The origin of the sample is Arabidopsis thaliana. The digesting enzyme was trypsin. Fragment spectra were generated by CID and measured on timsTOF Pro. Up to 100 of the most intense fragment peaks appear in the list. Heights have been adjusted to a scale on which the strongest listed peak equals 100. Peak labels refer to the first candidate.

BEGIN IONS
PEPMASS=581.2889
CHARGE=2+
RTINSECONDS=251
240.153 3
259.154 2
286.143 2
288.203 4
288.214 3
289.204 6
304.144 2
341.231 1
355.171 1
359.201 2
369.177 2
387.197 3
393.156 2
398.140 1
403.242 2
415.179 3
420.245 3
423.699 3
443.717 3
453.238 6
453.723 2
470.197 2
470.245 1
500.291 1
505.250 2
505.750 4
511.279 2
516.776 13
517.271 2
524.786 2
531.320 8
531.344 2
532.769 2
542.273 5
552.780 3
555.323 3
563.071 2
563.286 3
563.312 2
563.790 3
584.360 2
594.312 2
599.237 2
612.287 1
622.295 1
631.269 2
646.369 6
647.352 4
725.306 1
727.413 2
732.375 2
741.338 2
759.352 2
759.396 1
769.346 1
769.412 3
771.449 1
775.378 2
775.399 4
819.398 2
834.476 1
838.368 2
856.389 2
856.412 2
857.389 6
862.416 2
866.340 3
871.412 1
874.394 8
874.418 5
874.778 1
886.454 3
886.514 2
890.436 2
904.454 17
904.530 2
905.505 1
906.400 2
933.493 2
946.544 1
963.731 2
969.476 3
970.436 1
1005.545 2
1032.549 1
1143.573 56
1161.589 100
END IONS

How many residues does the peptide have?
A total of 9 residues.

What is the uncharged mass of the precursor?
Computed: 1160.563 Da. Method: (m/z − 1.00728) × 2.

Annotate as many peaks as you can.
y2 +LR at 288.203, y3 +D at 403.242, y4 +K at 531.320, y5 +D at 646.369, y6 +E at 775.399, y7 +E at 904.454, y8 +K at 1032.549, y8++ at 516.776, b3 +EKE at 387.197, b5 +ED at 631.269, b6 +K at 759.352, b7 +D at 874.394, y7-H2O at 886.454, y7-H2O++ at 443.717, b3-H2O at 369.177, b6-H2O at 741.338, b7-H2O at 856.389, b8-H2O at 969.476, b8-NH3 at 970.436, a3 at 359.201, prec at 1161.589

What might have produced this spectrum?
#1 EKEEDKDLR (confidence 98%)

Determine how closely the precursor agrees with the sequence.
The error is -3.5 ppm, given a calculated m/z of 581.2909.

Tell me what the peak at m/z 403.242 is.
For m/z 403.242, the assignment is y3: the last 3 residues (DLR), charge 1+.